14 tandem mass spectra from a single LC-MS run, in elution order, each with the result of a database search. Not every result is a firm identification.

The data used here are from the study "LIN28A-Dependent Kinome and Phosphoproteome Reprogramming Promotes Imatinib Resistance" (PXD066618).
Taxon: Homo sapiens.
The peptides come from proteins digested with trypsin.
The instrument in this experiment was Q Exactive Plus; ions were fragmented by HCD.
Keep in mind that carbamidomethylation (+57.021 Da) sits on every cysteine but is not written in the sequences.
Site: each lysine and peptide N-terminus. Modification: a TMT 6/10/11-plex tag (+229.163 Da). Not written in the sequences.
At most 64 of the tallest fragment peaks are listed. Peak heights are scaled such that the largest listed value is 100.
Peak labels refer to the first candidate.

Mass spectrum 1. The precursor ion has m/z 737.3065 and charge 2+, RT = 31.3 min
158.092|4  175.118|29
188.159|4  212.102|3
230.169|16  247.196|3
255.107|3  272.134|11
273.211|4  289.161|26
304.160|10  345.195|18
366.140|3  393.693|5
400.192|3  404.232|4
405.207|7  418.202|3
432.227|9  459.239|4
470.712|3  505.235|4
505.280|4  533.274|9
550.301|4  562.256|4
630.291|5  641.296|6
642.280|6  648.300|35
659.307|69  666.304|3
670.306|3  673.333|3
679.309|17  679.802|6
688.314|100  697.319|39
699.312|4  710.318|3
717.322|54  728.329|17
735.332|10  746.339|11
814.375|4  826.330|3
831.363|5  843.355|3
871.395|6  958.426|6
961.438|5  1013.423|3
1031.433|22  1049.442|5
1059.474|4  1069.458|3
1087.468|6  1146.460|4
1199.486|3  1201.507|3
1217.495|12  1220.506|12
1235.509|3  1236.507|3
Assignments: 175.118 (y1) | 289.161 (y2) | 418.202 (y3) | 505.235 (y4) | 562.256 (y5) | 659.307 (y6) | 345.195 (b1) | 432.227 (b2) | 533.274 (b3) | 648.300 (b4) | 158.092 (y1-17) | 272.134 (y2-17) | 400.192 (y3-18) | 641.296 (y6-18) | 642.280 (y6-17) | 728.329 (y7-98) | 843.355 (y8-98) | 1031.433 (y10-98) | 630.291 (b4-18) | 717.322 (b5-98) | 814.375 (b6-98) | 871.395 (b7-98) | 958.426 (b8-98) | 1087.468 (b9-98) | 1201.507 (b10-98) | 404.232 (a2) | 505.280 (a3) | 688.314 (precursor-98^2) | 230.169 (intact tag)
Possible peptides:
- DSTDS[Phospho]PGSENR, 0.99
Error: +0.1 ppm; From protein: E3 ubiquitin-protein ligase MYCBP2 (MYCBP2, O75592); Taxon: Homo sapiens

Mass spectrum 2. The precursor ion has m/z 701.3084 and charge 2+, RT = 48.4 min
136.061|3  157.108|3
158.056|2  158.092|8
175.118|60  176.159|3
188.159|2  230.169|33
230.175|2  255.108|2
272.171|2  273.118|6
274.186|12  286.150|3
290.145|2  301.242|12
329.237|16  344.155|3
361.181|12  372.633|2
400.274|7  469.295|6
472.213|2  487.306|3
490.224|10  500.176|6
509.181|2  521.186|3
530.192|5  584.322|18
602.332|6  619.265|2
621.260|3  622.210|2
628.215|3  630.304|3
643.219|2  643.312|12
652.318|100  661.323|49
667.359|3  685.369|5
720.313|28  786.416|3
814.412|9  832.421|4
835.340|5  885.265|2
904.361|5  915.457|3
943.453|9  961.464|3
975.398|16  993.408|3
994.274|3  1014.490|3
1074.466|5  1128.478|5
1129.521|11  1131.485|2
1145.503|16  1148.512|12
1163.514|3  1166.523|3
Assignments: 175.118 (y1) | 290.145 (y2) | 361.181 (y3) | 490.224 (y4) | 619.265 (y5) | 720.313 (y6) | 835.340 (y7) | 329.237 (b1) | 400.274 (b2) | 157.108 (y1-18) | 158.092 (y1-17) | 273.118 (y2-17) | 344.155 (y3-17) | 472.213 (y4-18) | 904.361 (y8-98) | 975.398 (y9-98) | 469.295 (b3-98) | 584.322 (b4-98) | 685.369 (b5-98) | 814.412 (b6-98) | 943.453 (b7-98) | 1014.490 (b8-98) | 1129.521 (b9-98) | 301.242 (a1) | 652.318 (precursor-98^2) | 230.169 (intact tag)
Possible peptides:
- VAS[Phospho]DTEEADR, 0.99
Error: -0.1 ppm; From protein: Arginine-glutamic acid dipeptide repeats protein (RERE, Q9P2R6); Taxon: Homo sapiens

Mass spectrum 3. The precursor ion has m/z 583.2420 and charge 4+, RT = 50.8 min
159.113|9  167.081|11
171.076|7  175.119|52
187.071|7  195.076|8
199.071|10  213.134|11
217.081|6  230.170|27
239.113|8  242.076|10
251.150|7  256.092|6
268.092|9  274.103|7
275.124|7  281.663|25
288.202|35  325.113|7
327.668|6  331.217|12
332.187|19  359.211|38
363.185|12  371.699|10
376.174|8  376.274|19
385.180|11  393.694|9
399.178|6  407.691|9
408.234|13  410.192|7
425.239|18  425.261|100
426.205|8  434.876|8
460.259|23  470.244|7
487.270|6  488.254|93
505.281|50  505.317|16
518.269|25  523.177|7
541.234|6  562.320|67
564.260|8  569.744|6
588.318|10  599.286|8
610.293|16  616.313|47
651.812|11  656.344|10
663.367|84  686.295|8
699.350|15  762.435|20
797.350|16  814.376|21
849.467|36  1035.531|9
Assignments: 175.119 (y1) | 288.202 (y2) | 425.261 (y3) | 213.134 (y3^2) | 562.320 (y4) | 281.663 (y4^2) | 663.367 (y5) | 332.187 (y5^2) | 762.435 (y6) | 849.467 (y7) | 425.239 (y7^2) | 1035.531 (y9) | 518.269 (y9^2) | 359.211 (b1) | 488.254 (b2) | 616.313 (b3) | 408.234 (y3-17) | 610.293 (y11-98^2) | 470.244 (b2-18) | 599.286 (b3-17) | 699.350 (b4-98) | 814.376 (b5-98) | 331.217 (a1) | 460.259 (a2) | 588.318 (a3) | 187.071 (int GE) | 199.071 (int DT-18) | 217.081 (int DT) | 239.113 (int TH) | 251.150 (int HI) | 256.092 (int GES-18) | 274.103 (int GES) | 275.124 (int HH) | 376.174 (int THH) | 230.170 (intact tag)
Possible peptides:
- EEQT[Phospho]DTS[Phospho]DGESVTHHIR, 0.60
- EEQTDT[Phospho]S[Phospho]DGESVTHHIR, 0.35
The fragments leave the site open.
From protein: Guanine nucleotide-binding protein-like 1 (GNL1, P36915); Taxon: Homo sapiens

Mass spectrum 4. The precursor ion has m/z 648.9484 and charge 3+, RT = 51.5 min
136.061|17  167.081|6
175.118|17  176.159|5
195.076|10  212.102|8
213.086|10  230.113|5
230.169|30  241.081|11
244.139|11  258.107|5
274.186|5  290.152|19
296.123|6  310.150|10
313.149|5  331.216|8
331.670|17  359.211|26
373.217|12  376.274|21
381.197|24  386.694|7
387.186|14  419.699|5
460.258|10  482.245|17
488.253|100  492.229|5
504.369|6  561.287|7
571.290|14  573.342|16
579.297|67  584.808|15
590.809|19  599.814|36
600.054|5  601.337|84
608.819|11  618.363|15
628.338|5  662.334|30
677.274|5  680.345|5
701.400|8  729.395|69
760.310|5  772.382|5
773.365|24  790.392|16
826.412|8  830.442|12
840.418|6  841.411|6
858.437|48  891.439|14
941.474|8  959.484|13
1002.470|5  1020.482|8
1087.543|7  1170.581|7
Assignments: 175.118 (y1) | 677.274 (y5) | 359.211 (b1) | 488.253 (b2) | 601.337 (b3) | 729.395 (b4) | 858.437 (b5) | 959.484 (b6) | 1087.543 (b7) | 244.139 (y2-98) | 381.197 (y3-98) | 482.245 (y4-98) | 579.297 (y5-98) | 290.152 (y5-98^2) | 760.310 (y6-98) | 841.411 (b5-17) | 941.474 (b6-18) | 1170.581 (b8-98) | 331.216 (a1) | 460.258 (a2) | 573.342 (a3) | 701.400 (a4) | 830.442 (a5) | 212.102 (int TQ-18) | 230.113 (int TQ) | 258.107 (int QE) | 230.169 (intact tag)
Possible peptides:
- EEIQETQT[Phospho]PTHS[Phospho]R, 0.98
Error: +0.2 ppm; From protein: MKI67 FHA domain-interacting nucleolar phosphoprotein (NIFK, Q9BYG3); Taxon: Homo sapiens

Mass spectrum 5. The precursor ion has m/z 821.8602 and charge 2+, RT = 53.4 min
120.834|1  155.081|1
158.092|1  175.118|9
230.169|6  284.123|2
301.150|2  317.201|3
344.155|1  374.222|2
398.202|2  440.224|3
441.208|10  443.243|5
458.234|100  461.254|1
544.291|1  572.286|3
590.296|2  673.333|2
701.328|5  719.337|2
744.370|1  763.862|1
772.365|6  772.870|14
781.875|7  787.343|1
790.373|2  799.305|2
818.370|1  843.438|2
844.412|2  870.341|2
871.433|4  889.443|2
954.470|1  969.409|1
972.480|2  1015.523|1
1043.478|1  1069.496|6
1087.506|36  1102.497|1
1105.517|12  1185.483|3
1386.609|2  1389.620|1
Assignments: 175.118 (y1) | 458.234 (y4) | 844.412 (y8) | 1102.497 (y10) | 317.201 (b1) | 374.222 (b2) | 799.305 (b5) | 870.341 (b6) | 969.409 (b7) | 1185.483 (b9) | 158.092 (y1-17) | 344.155 (y3-17) | 440.224 (y4-18) | 441.208 (y4-17) | 443.243 (b3-98) | 572.286 (b4-98) | 701.328 (b5-98) | 772.365 (b6-98) | 871.433 (b7-98) | 972.480 (b8-98) | 1087.506 (b9-98) | 772.870 (precursor-98^2) | 155.081 (int PG) | 284.123 (int PGE) | 230.169 (intact tag)
Possible peptides:
- SGS[Phospho]EEAVTDPGER, 0.99
Error: -1.7 ppm; From protein: Piezo-type mechanosensitive ion channel component 1 (PIEZO1, Q92508); Taxon: Homo sapiens

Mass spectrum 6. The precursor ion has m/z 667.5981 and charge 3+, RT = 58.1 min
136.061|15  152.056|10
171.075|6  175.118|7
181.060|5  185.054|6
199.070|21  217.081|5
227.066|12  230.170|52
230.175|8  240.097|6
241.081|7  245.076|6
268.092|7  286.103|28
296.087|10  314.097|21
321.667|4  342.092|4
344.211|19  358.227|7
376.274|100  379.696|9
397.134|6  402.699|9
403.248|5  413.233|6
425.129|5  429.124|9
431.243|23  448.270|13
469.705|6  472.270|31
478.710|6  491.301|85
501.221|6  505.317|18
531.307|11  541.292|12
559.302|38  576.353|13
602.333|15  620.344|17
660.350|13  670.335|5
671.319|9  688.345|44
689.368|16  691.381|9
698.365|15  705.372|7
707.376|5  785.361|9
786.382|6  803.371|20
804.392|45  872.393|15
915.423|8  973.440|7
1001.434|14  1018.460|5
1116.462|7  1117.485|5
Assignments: 376.274 (y1) | 491.301 (y2) | 620.344 (y3) | 344.211 (b1) | 431.243 (b2) | 559.302 (b3) | 688.345 (b4) | 803.371 (b5) | 602.333 (y3-18) | 689.368 (y4-98) | 804.392 (y5-98) | 402.699 (y5-98^2) | 413.233 (b2-18) | 541.292 (b3-18) | 670.335 (b4-18) | 671.319 (b4-17) | 785.361 (b5-18) | 872.393 (b6-98) | 1001.434 (b7-98) | 1116.462 (b8-98) | 403.248 (a2) | 531.307 (a3) | 660.350 (a4) | 217.081 (int ED-28) | 227.066 (int ED-18) | 245.076 (int ED) | 230.170 (intact tag)
Possible peptides:
- NSQEDS[Phospho]EDS[Phospho]EDK, 0.99
Error: +1.1 ppm; From protein: Nuclear ubiquitous casein and cyclin-dependent kinase substrate 1 (NUCKS1, Q9H1E3); Taxon: Homo sapiens

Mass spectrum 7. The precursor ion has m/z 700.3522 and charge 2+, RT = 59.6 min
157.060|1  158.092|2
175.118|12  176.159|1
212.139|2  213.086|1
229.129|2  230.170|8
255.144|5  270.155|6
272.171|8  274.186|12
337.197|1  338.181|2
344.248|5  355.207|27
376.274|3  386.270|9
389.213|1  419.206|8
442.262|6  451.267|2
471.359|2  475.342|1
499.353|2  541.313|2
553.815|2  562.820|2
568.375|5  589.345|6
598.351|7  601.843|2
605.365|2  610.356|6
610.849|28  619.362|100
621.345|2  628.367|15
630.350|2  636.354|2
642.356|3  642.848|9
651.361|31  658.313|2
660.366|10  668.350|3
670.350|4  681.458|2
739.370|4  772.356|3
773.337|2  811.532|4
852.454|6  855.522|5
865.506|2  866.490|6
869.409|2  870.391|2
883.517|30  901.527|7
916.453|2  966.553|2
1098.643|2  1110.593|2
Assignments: 175.118 (y1) | 272.171 (y2) | 419.206 (y3) | 386.270 (b1) | 499.353 (b2) | 158.092 (y1-17) | 255.144 (y2-17) | 355.207 (y3-64) | 670.350 (y6-64) | 916.453 (y8-98) | 568.375 (b3-98) | 681.458 (b4-98) | 883.517 (b6-98) | 442.262 (b6-98^2) | 471.359 (a2) | 651.361 (precursor-98^2) | 668.350 (precursor-64^2) | 230.170 (intact tag)
Possible peptides:
- RIS[Phospho]LSDM[Oxidation]PR, 0.80
- RISLS[Phospho]DM[Oxidation]PR, 0.15
The fragments leave the site open.
From protein: MYND-type zinc finger-containing chromatin reader ZMYND8 (ZMYND8, Q9ULU4); Taxon: Homo sapiens

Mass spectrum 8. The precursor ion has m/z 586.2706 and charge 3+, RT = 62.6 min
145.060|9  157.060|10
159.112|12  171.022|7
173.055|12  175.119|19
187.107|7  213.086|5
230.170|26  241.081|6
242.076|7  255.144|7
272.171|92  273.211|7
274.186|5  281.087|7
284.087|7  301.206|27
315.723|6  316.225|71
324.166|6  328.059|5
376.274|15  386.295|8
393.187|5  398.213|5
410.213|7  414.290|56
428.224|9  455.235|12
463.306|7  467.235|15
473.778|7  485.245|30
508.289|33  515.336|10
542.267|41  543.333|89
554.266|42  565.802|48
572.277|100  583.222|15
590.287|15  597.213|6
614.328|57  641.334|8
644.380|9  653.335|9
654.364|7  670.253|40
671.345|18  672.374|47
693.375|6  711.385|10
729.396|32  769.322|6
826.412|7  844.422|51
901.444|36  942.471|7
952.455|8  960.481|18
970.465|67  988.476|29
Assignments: 175.119 (y1) | 272.171 (y2) | 583.222 (y5) | 670.253 (y6) | 769.322 (y7) | 301.206 (b1) | 414.290 (b2) | 543.333 (b3) | 672.374 (b4) | 729.396 (b5) | 844.422 (b6) | 901.444 (b7) | 988.476 (b8) | 255.144 (y2-17) | 428.224 (y4-98) | 485.245 (y5-98) | 572.277 (y6-98) | 671.345 (y7-98) | 654.364 (b4-18) | 711.385 (b5-18) | 826.412 (b6-18) | 970.465 (b8-18) | 273.211 (a1) | 386.295 (a2) | 515.336 (a3) | 644.380 (a4) | 960.481 (a8) | 145.060 (int GS) | 159.112 (int SV-28) | 173.055 (int GD) | 187.107 (int SV) | 230.170 (intact tag)
Possible peptides:
- ALEEGDGSVSGSS[Phospho]PR, 0.95
- ALEEGDGSVSGS[Phospho]SPR, 0.05
The fragments leave the site open.
Error: +1.2 ppm; From protein: Formin-binding protein 4 (FNBP4, Q8N3X1); Taxon: Homo sapiens

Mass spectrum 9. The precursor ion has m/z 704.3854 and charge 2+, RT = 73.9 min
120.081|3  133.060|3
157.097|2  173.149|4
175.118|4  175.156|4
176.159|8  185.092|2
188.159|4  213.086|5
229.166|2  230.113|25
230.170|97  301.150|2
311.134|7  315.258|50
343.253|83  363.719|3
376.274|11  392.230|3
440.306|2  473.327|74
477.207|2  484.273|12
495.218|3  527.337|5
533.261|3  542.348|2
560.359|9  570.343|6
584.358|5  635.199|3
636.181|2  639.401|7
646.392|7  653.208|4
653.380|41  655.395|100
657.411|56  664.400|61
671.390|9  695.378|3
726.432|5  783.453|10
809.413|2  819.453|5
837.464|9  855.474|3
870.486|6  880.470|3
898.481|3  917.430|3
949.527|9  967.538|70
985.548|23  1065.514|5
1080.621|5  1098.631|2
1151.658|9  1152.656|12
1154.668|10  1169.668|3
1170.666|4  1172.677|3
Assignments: 376.274 (y1) | 473.327 (y2) | 560.359 (y3) | 657.411 (y4) | 1065.514 (y8) | 533.261 (y8^2) | 343.253 (b1) | 440.306 (b2) | 527.337 (b3) | 584.358 (b4) | 542.348 (y3-18) | 639.401 (y4-18) | 726.432 (y5-98) | 363.719 (y5-98^2) | 783.453 (y6-98) | 392.230 (y6-98^2) | 870.486 (y7-98) | 967.538 (y8-98) | 484.273 (y8-98^2) | 653.380 (b5-98) | 837.464 (b7-98) | 917.430 (b7-18) | 315.258 (a1) | 655.395 (precursor-98^2) | 695.378 (precursor-18^2) | 157.097 (int PS-28) | 185.092 (int PS) | 230.170 (intact tag)
Possible peptides:
- LPSGS[Phospho]PSPK, 0.99
Error: -1.0 ppm; From protein: Ubiquitin carboxyl-terminal hydrolase 36 (USP36, Q9P275); Taxon: Homo sapiens

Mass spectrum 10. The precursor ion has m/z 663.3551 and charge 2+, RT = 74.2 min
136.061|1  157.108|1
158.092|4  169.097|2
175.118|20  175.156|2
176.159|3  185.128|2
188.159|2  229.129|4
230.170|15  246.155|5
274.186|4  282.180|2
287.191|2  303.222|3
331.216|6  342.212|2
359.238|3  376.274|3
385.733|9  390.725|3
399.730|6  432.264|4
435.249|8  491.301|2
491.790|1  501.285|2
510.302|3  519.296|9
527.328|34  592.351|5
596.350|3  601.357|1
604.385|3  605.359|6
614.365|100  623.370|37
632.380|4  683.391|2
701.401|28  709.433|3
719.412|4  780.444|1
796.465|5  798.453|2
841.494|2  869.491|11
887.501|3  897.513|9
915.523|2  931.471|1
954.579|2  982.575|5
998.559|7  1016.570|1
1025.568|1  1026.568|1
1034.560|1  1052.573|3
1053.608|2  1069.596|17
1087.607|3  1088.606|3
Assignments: 175.118 (y1) | 246.155 (y2) | 359.238 (y3) | 527.328 (y5) | 331.216 (b1) | 432.264 (b2) | 519.296 (b3) | 632.380 (b4) | 157.108 (y1-18) | 158.092 (y1-17) | 229.129 (y2-17) | 342.212 (y3-17) | 510.302 (y5-17) | 596.350 (y6-98) | 709.433 (y7-98) | 796.465 (y8-98) | 897.513 (y9-98) | 501.285 (b3-18) | 701.401 (b5-98) | 798.453 (b6-98) | 869.491 (b7-98) | 982.575 (b8-98) | 1053.608 (b9-98) | 303.222 (a1) | 491.301 (a3) | 604.385 (a4) | 614.365 (precursor-98^2) | 169.097 (int PA) | 185.128 (int AL) | 282.180 (int PAL) | 230.170 (intact tag)
Possible peptides:
- TTSIS[Phospho]PALAR, 0.99
Error: +0.1 ppm; From protein: TRAF2 and NCK-interacting protein kinase (TNIK, Q9UKE5); Taxon: Homo sapiens

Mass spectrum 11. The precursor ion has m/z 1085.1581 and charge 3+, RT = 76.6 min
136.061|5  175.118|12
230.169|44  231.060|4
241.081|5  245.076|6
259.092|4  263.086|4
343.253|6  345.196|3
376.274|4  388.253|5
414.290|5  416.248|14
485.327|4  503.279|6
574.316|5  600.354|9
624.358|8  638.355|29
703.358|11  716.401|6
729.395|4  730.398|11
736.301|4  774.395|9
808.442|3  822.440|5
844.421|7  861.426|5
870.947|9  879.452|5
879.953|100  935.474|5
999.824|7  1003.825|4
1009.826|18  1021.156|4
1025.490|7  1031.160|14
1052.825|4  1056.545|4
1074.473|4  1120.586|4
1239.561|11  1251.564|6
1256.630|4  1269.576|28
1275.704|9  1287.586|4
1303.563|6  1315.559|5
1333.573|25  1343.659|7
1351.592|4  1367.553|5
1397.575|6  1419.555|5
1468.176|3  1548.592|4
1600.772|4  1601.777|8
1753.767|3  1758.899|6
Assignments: 175.118 (y1) | 416.248 (b1) | 503.279 (b2) | 574.316 (b3) | 703.358 (b4) | 774.395 (b5) | 861.426 (b6) | 1275.704 (b8) | 638.355 (b8^2) | 730.398 (b10^2) | 822.440 (b12^2) | 1758.899 (b13) | 879.953 (b13^2) | 1397.575 (y14-98) | 870.947 (b13-18^2) | 388.253 (a1) | 230.169 (intact tag)
Possible peptides:
- WSAEASGKPSPSDPGS[Phospho]GTATM[Oxidation]M[Oxidation]NSSSR, 0.20
- WSAEASGKPSPSDPGSGTATM[Oxidation]M[Oxidation]NS[Phospho]SSR, 0.15
- WSAEASGKPSPSDPGSGTATM[Oxidation]M[Oxidation]NSS[Phospho]SR, 0.15
- WSAEASGKPSPSDPGSGTATM[Oxidation]M[Oxidation]NSSS[Phospho]R, 0.15
The fragments leave the site open.

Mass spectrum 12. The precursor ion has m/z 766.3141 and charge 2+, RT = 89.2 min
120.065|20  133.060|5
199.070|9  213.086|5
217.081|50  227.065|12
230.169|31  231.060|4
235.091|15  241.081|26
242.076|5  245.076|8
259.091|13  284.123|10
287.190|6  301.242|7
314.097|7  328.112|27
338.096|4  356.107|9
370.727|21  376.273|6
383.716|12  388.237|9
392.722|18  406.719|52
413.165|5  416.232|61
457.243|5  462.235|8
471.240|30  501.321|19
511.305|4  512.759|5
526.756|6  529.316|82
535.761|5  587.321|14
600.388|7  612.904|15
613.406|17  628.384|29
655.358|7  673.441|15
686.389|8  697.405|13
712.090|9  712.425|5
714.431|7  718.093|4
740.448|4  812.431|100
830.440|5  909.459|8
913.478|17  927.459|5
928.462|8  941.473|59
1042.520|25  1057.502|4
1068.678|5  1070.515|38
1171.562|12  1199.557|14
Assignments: 120.065 (y1) | 235.091 (y2) | 287.190 (b1) | 416.232 (b2) | 529.316 (b3) | 628.384 (b4) | 217.081 (y2-18) | 511.305 (b3-18) | 697.405 (b5-98) | 812.431 (b6-98) | 941.473 (b7-98) | 1070.515 (b8-98) | 1199.557 (b9-98) | 388.237 (a2) | 501.321 (a3) | 600.388 (a4) | 227.065 (int DE-18) | 241.081 (int EE-18) | 245.076 (int DE) | 259.091 (int EE) | 230.169 (intact tag)
Possible peptides:
- GELVS[Phospho]DEEEDT, 0.98
Error: -2.7 ppm; From protein: TBC1 domain family member 2B (TBC1D2B, Q9UPU7); Taxon: Homo sapiens

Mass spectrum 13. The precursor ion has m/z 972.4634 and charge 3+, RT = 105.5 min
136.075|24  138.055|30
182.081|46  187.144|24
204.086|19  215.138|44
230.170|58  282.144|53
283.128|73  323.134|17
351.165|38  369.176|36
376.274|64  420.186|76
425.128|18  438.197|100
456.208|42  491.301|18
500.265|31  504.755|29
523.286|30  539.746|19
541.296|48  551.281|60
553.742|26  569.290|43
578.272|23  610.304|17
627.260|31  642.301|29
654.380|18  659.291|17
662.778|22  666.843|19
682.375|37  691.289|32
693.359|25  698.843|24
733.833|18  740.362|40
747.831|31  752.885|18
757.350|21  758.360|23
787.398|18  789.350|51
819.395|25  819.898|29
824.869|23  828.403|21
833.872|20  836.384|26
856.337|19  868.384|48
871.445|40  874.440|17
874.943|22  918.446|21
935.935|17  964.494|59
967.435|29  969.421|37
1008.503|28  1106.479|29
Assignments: 182.081 (y1) | 283.128 (y2) | 964.494 (y9) | 856.337 (b6) | 969.421 (b7) | 1106.479 (b8) | 553.742 (b8^2) | 627.260 (b9^2) | 662.778 (b10^2) | 691.289 (b11^2) | 747.831 (b12^2) | 833.872 (b14^2) | 500.265 (b3-98) | 758.360 (b6-98) | 871.445 (b7-98) | 1008.503 (b8-98) | 504.755 (b8-98^2) | 578.272 (b9-98^2) | 642.301 (b11-98^2) | 698.843 (b12-98^2) | 789.350 (b13-18^2) | 824.869 (b14-18^2) | 828.403 (b15-98^2) | 868.384 (b15-18^2) | 967.435 (b17-18^2) | 187.144 (int LT-28) | 215.138 (int LT) | 282.144 (int PPS) | 369.176 (int PPSS) | 456.208 (int PPSSS) | 569.290 (int PPSSSI) | 136.075 (imm(Y)) | 230.170 (intact tag)
Possible peptides:
- SNS[Phospho]SGNLHM[Oxidation]AGLTASPTPPSSSIITY, 0.45
- S[Phospho]NSSGNLHM[Oxidation]AGLTASPTPPSSSIITY, 0.35
- SNSS[Phospho]GNLHM[Oxidation]AGLTASPTPPSSSIITY, 0.20
The fragments leave the site open.
From protein: Serine/threonine-protein kinase tousled-like 1 (TLK1, Q9UKI8); Taxon: Homo sapiens

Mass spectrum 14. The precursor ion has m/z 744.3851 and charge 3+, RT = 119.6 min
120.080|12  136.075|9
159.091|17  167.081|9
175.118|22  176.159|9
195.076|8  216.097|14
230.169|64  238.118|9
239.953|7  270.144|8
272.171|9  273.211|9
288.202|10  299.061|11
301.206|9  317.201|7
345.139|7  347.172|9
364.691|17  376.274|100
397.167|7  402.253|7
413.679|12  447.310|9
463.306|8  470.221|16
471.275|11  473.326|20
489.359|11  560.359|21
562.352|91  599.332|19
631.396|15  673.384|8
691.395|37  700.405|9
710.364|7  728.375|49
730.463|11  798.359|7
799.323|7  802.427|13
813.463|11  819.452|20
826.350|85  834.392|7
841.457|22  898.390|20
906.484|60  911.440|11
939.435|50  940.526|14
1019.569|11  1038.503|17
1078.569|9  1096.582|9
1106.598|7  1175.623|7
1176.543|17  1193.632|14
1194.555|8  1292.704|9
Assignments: 376.274 (y1) | 562.352 (y2) | 691.395 (y3) | 819.452 (y4) | 906.484 (y5) | 1019.569 (y6) | 1106.598 (y7) | 1193.632 (y8) | 1292.704 (y9) | 301.206 (b1) | 402.253 (b2) | 826.350 (b5) | 939.435 (b6) | 1038.503 (b7) | 673.384 (y3-18) | 802.427 (y4-17) | 1175.623 (y8-18) | 471.275 (b3-98) | 599.332 (b4-98) | 728.375 (b5-98) | 841.457 (b6-98) | 940.526 (b7-98) | 1194.555 (b9-18) | 273.211 (a1) | 798.359 (a5) | 911.440 (a6) | 216.097 (int SQ) | 345.139 (int SQE) | 159.091 (imm(W)) | 230.169 (intact tag)
Possible peptides:
- ATS[Phospho]QEIVSSISQEWK, 0.98
Error: +2.1 ppm; From protein: Phosphatidylinositol 4-phosphate 5-kinase type-1 beta (PIP5K1B, O14986); Taxon: Homo sapiens